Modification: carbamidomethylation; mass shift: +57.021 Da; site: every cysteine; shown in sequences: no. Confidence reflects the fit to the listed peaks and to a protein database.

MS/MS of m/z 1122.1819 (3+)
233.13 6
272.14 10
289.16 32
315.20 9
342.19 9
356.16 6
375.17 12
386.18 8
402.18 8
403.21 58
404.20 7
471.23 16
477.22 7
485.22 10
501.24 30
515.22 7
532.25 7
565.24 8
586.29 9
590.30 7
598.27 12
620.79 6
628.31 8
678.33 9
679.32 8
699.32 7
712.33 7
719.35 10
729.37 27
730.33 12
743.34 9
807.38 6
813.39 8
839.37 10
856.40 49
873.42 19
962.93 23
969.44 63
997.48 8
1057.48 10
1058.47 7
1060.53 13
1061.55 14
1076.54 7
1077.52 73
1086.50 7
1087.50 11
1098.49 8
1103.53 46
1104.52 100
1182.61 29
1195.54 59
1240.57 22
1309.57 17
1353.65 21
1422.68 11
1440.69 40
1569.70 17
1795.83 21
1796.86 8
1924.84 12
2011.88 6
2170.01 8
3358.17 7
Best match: RPPYSQPGNQDISPGGGSPYNPEPENQPDNR (prob. 90%)
Elemental formula: C142H210N44O52
Calculated mass: 3363.5141 Da
Error: +2.9 ppm
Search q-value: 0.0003
Precursor neutral mass: 3363.524 Da
Order taken from the database: R1-Q6, P7-N9, Q10-D11, P14-S18, P19-Y20, P24-E25, N26-Q27, P28-D29, N30-R31
Annotation: y_2-NH3 = 272.14, y_2 = 289.16, internal PGGGS = 356.16, internal PYN = 375.17, y_3-H2O = 386.18, y_8^2+ = 485.22, y_4 = 501.24, y_10^2+ = 598.27, b_11^2+ = 620.79, b_13-NH3^2+ = 712.33, b_6 = 729.37, y_6 = 743.34, y_18^2+ = 962.93, y_8 = 969.44, b_9 = 997.48, y_9 = 1098.49, y_10 = 1195.54, b_11 = 1240.57, y_11 = 1309.57, b_12 = 1353.65, b_13-H2O = 1422.68, b_13 = 1440.69, y_13 = 1569.70, b_18 = 1795.83, y_18 = 1924.84, y_19 = 2011.88, b_21 = 2170.01

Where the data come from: Derived from Bombyx mori. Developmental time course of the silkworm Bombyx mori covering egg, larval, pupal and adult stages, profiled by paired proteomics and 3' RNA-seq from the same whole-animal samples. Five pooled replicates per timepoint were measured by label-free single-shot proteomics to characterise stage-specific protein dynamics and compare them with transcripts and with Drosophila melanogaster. Sample details: material: whole animal; time: pupa, day 3 post-pupation; stage: pupa. Enzyme: trypsin. The peptide ions were fragmented by HCD; the mass spectrometer was Orbitrap Exploris 480.